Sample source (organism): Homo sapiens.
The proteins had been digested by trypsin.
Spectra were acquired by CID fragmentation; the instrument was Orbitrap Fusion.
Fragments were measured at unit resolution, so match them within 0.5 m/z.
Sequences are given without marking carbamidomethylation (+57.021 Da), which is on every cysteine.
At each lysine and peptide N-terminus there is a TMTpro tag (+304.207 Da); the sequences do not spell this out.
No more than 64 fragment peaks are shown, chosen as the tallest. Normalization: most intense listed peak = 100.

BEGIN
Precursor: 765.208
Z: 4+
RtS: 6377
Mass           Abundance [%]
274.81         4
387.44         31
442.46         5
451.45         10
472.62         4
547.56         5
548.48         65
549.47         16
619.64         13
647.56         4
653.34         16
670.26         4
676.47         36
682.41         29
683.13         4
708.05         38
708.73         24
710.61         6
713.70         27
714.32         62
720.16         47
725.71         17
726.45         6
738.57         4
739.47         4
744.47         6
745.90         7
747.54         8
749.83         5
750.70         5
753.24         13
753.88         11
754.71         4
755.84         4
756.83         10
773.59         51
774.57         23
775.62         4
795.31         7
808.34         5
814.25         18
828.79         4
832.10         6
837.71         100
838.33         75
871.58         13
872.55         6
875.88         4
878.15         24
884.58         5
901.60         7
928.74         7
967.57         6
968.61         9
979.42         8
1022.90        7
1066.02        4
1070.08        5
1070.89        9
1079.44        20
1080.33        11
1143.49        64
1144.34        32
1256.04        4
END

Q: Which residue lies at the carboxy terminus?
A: K = lysine.

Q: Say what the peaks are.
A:
274.81 → y2^2
387.44 → y5^2
451.45 → y1
548.48 → y2
549.47 → y2 13C
619.64 → y3
653.34 → b12^3
676.47 → y4
682.41 → b13^3
708.05 → b7^2
720.16 → b14^3
738.57 → y11^2
756.83 → b8^2 or b15-18^3
773.59 → y5
774.57 → y5 13C
814.25 → b17^3 or y13-17^2
837.71 → b18^3
884.58 → y6-17
901.60 → y6
928.74 → b11^2
979.42 → b12^2
1022.90 → b13^2
1079.44 → b14^2
1143.49 → b15^2
1256.04 → b18^2

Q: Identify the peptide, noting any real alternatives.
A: RPKPLVDPACITSIQPGAPK (confidence 99%)

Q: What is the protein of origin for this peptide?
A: Serine/threonine-protein kinase PAK 4 (PAK4, O96013), residues 49 to 68.

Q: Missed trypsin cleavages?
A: None were missed.

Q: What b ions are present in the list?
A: b7, b11, b12, b13, b14, b15 and b18.